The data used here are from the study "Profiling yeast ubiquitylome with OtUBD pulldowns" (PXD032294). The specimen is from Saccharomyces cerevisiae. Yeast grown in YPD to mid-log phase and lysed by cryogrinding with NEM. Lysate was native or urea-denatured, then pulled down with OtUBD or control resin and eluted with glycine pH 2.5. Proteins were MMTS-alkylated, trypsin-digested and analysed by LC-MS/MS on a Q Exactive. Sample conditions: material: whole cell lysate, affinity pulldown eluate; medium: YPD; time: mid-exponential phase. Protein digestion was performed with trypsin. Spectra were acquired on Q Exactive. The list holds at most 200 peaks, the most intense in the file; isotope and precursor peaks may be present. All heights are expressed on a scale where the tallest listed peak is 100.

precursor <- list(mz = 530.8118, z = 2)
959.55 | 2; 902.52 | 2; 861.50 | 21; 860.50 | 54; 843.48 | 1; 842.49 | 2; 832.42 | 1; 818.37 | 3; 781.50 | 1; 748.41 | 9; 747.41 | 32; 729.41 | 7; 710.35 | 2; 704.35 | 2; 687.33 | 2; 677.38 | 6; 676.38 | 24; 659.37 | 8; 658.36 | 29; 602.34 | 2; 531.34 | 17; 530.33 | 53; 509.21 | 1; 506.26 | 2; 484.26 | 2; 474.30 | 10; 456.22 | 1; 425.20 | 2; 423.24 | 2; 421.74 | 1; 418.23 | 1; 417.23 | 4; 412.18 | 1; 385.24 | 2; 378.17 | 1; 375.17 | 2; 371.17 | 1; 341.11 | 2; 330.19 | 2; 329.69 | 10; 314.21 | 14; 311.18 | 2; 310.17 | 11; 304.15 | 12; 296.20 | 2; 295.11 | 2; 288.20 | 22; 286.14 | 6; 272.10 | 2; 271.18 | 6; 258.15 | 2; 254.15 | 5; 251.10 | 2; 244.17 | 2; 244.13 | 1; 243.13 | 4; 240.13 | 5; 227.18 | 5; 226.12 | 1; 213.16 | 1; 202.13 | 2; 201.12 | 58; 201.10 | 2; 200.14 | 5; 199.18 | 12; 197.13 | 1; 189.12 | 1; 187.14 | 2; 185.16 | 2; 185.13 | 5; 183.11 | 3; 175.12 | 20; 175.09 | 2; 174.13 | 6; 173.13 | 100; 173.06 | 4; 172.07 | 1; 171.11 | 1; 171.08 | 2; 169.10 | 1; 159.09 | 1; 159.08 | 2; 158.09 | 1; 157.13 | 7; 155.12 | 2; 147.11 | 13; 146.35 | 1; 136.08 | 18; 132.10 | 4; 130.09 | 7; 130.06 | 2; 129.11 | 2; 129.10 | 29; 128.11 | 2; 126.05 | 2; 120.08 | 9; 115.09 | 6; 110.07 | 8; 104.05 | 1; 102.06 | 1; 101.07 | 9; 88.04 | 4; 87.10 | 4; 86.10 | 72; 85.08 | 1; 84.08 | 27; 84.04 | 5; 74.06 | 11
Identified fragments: 175.12 is y1; 288.20 is y2; 474.30 is y4; 676.38 is y5; 747.41 is y6; 860.50 is y7; 201.12 is b2; 314.21 is b3; 385.24 is b4; 158.09 is y1-NH3; 271.18 is y2-NH3; 658.36 is y5-H2O; 329.69 is y5-H2O++; 729.41 is y6-H2O; 842.49 is y7-H2O; 421.74 is y7-H2O++; 183.11 is b2-H2O; 296.20 is b3-H2O; 74.06 is a1; 173.13 is a2; 157.13 is int(LA-CO); 185.13 is int(LA); 185.16 is int(VL-CO); 213.16 is int(VL); 86.10 is Imm-L/I; 159.09 is Imm-W; 87.10 is Imm-L/I isotope; 174.13 is a2 isotope; 202.13 is b2 isotope; 330.19 is y5-H2O++ isotope; 659.37 is y5-H2O isotope; 677.38 is y5 isotope; 748.41 is y6 isotope; 861.50 is y7 isotope
Leading candidate: TVLAW[Oxidation]SVIR
Match confidence: probable
Mods: oxidation on W5; Monoisotopic mass: 1059.6077 Da; Precursor error: +1.3 ppm; Share of listed intensity explained: 60%; Backbone bonds with an ion: 6 of 8; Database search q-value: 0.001; Organism: Saccharomyces cerevisiae; Order not fixed by the main ion series: T1-V2, S6-V7